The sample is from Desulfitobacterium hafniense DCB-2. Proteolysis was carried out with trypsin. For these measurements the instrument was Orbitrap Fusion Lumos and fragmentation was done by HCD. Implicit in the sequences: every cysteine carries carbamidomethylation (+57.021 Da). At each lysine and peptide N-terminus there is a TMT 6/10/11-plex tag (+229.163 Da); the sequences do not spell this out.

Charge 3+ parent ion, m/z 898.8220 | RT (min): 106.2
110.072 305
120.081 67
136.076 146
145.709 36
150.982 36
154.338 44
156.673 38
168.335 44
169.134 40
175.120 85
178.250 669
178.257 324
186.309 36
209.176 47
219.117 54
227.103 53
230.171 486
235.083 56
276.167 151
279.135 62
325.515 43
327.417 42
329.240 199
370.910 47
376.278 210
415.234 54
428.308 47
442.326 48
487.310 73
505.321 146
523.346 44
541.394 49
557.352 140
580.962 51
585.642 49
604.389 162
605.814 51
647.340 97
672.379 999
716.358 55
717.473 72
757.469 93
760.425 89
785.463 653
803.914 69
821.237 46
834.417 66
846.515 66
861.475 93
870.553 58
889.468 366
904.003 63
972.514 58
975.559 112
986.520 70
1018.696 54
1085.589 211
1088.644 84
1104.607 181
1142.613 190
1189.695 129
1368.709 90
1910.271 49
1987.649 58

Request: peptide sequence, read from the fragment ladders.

The precursor is at m/z 898.8220, its charge is 3+, and its neutral mass is 2693.444 Da.

From the C-terminus, the y series, with water plus one proton (19.018) as its origin:
y1 376.278: +357.260 = K(+229.16)
y2 505.321: +129.043 = E
y3 604.389: +99.068 = V
y4 717.473: +113.084 = L/I
y5 846.515: +129.042 = E
y6 975.559: +129.044 = E
y7 1088.644: +113.085 = L/I
y8 1189.695: +101.051 = T
Gap between the last y ion and the whole peptide (MH+): 1504.76 = a gap (residues unknown)

The b-ion series, read from the N-terminus, with a start of 1.007 (one proton):
b1 329.240: +328.233 = V with the terminal +229.16
b3 487.310: +158.070 = a gap that fits A + S, or G + T (order open)
b4 647.340: +160.030 = C(+57.02)
b5 760.425: +113.085 = L/I
b6 889.468: +129.043 = E
b7 986.520: +97.052 = P
b8 1085.589: +99.069 = V
b9 1142.613: +57.024 = G
b11 1368.709: +226.096 = a gap that fits E + P (order open)

The complement of y 1189.695 lies 137.05 from b 1368.709: H

The steps fix V<gap 158.070>CLEPVG<gap 226.096>HTLEELVEK, where a mass stands for residues that they leave open. L = Leu or Ile.

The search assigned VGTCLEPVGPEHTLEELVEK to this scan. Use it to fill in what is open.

Gap 158.070 -> GT (158.069)
Gap 226.096 -> PE (226.095)
Whole peptide: calculated 2693.435 Da, measured 2693.444.

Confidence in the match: very high
Assigned peaks:
110.072 → imm H
230.171 → whole tag
329.240 → b1
376.278 → y1
487.310 → b3
505.321 → y2
604.389 → y3
647.340 → b4
717.473 → y4
760.425 → b5
803.914 → b13++
846.515 → y5
861.475 → a6
889.468 → b6
975.559 → y6
986.520 → b7
1085.589 → b8
1088.644 → y7
1142.613 → b9
1189.695 → y8
1368.709 → b11